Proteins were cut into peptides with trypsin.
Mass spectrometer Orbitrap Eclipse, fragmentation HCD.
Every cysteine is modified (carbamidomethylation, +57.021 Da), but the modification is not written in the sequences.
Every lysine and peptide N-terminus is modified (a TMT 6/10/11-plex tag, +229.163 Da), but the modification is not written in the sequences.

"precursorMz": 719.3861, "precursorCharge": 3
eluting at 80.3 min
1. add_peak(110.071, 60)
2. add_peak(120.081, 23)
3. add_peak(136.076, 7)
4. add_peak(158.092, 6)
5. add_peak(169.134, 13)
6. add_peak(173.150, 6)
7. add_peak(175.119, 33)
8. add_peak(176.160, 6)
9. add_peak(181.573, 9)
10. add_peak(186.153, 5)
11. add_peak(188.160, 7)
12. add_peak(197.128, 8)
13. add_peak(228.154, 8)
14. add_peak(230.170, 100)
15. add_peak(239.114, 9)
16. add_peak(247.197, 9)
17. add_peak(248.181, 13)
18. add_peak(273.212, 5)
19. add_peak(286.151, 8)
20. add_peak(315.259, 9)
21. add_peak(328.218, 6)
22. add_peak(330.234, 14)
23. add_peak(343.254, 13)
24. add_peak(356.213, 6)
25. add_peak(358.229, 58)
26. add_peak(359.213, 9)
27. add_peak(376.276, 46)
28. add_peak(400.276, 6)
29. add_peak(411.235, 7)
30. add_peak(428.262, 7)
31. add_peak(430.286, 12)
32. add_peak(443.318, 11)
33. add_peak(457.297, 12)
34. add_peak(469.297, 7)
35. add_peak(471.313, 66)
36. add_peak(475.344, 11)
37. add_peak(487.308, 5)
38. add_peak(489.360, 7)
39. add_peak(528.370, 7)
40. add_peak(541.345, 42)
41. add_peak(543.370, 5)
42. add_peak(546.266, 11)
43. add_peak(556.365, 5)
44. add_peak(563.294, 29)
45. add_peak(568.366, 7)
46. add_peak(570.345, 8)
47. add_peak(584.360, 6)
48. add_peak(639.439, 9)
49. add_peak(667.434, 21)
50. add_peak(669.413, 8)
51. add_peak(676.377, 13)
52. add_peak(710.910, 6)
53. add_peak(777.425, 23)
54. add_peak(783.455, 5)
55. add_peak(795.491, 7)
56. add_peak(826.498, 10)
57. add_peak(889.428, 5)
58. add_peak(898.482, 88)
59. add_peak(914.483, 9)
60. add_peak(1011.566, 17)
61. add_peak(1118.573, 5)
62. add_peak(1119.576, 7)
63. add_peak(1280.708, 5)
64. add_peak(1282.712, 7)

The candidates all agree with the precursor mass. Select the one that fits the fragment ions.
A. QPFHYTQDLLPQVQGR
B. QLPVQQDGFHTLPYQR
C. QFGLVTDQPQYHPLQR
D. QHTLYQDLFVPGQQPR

Best fit: B
Number of matched b and y ions: 2 for A, 11 for B, 2 for C and 2 for D.

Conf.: 99%
Peak assignments:
- 110.07: immonium H
- 120.08: immonium F
- 136.08: immonium Y
- 158.09: y1-17
- 169.13: PV-28 internal
- 175.12: y1
- 197.13: PV internal
- 230.17: tag ion
- 239.11: HT internal
- 286.15: y2-17
- 330.23: a1
- 358.23: b1
- 443.32: a2
- 471.31: b2
- 546.27: y4-17
- 563.29: y4
- 568.37: b3
- 639.44: a4
- 667.43: b4
- 676.38: y5
- 777.43: y6
- 795.49: b5
- 914.48: y7
- 1118.57: y9
- 1119.58: y9+i